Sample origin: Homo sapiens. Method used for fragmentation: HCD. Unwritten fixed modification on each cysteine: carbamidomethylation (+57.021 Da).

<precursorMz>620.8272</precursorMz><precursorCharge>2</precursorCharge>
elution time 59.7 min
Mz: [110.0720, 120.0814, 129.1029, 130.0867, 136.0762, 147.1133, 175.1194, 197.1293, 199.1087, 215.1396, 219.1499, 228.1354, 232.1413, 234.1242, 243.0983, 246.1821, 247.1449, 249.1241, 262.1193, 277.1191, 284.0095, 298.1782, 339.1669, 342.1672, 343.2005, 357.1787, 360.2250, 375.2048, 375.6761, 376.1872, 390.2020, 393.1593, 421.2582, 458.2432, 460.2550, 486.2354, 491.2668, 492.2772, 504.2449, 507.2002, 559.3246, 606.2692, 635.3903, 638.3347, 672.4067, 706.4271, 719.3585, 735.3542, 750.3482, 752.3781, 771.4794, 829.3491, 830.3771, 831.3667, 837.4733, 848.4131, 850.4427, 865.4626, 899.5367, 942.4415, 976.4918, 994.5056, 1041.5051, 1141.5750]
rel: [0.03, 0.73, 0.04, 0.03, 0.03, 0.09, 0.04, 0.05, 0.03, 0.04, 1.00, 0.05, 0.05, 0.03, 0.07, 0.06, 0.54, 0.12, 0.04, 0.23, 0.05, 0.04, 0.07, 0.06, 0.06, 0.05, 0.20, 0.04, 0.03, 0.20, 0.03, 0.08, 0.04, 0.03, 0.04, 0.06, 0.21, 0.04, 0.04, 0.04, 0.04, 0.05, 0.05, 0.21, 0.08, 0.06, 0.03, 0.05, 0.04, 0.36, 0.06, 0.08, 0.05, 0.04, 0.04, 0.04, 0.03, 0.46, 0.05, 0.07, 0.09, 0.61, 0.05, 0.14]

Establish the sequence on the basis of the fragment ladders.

The 2+ precursor at m/z 620.8272 corresponds to a neutral mass of 1239.640 Da.

y series | from C-terminus | start H2O + H+ (19.018):
y1 147.1133: +128.0955 = K
y2 246.1821: +99.0688 = V
y3 360.2250: +114.0429 = N
y4 491.2668: +131.0418 = M
y5 638.3347: +147.0679 = F
y6 752.3781: +114.0434 = N
y7 865.4626: +113.0845 = L/I
y8 994.5056: +129.0430 = E
y9 1141.5750: +147.0694 = F
MH+ - last y ion: 99.07 = V

b ions: N-terminus first, starting mass one proton (1.007):
b2 247.1449: +246.1376 = possibly F + V (order not shown)
b3 376.1872: +129.0423 = E

The peptide matched here is VFELNFMNVK; its mass is calculated as 1239.632 Da. Telling L from I takes more than these masses.

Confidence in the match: 0.99
Peak assignments:
- y1 +K, 147.1133
- y2 +V, 246.1821
- y3 +N, 360.2250
- y4 +M, 491.2668
- y5 +F, 638.3347
- y6 +N, 752.3781
- y7 +L, 865.4626
- y8 +E, 994.5056
- y9 +F, 1141.5750
- b2 +VF, 247.1449
- b3 +E, 376.1872
- y1-H2O, 129.1029
- y1-NH3, 130.0867
- y3-NH3, 343.2005
- y6-NH3, 735.3542
- y8-H2O, 976.4918
- a2, 219.1499
- internal LN, 228.1354
- internal NF-CO, 234.1242
- internal FE-CO, 249.1241
- internal NF, 262.1193
- internal FE, 277.1191
- internal ELN-H2O, 339.1669
- internal ELN, 357.1787
- internal LNF, 375.2048
- internal FEL, 390.2020
- internal NFM, 393.1593
- internal FELN, 504.2449
- internal NFMN, 507.2002
- immonium F, 120.0814